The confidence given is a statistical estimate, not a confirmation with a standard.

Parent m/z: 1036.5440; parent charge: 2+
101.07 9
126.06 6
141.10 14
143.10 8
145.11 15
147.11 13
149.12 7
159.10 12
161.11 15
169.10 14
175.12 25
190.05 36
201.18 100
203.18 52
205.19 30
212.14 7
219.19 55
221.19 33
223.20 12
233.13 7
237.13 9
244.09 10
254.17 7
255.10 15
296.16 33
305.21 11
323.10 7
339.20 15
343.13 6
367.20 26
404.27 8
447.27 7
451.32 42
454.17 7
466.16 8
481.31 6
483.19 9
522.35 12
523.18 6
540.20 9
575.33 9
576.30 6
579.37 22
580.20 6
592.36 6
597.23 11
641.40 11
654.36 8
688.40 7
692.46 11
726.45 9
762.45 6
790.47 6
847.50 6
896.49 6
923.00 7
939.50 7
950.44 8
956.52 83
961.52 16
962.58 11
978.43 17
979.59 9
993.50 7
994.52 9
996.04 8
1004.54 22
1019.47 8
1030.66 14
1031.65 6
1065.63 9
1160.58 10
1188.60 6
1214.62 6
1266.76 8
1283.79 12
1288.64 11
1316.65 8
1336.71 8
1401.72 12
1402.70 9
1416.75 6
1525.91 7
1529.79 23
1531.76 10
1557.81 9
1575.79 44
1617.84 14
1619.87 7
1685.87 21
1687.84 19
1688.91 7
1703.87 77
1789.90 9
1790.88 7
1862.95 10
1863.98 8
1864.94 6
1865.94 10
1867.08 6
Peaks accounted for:
- y1 +K(itraq8), 451.32
- y2 +A, 522.35
- y3 +G, 579.37
- y4 +L, 692.46
- y7 +PLQ, 1030.66
- y9 +PR, 1283.79
- y12 +GGQ, 1525.91
- b1 +(ac)-M(ox), 190.05
- y9-NH3, 1266.76
- b2-CH4SO, 255.10
- b5-CH4SO, 540.20
- b6-CH4SO, 597.23
- b9-CH4SO, 978.43
- prec-CH4SO^2+, 1004.54
- imm Q, 101.07
- intact tag, 305.21
Sequences that fit: {"(ac)-M(ox)ENNGGQPRPLQLGAK(itraq8)": "highly likely"}
Modified residues: acetylation on the N-terminus, oxidation on M1 and an iTRAQ 8-plex tag on K16
Theoretical neutral mass: 2071.0787 Da
Precursor mass error: -2.5 ppm
Cleavages seen: 8 of 15
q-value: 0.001
Residues the ladder does not order: E2-N4, G5-Q7, P8-R9, P10-Q12

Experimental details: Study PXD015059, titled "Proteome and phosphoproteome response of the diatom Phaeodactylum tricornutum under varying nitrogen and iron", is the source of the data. Source species: Phaeodactylum tricornutum. Sample conditions: material: cells. The digestion used trypsin. These spectra were measured on LTQ Orbitrap Velos.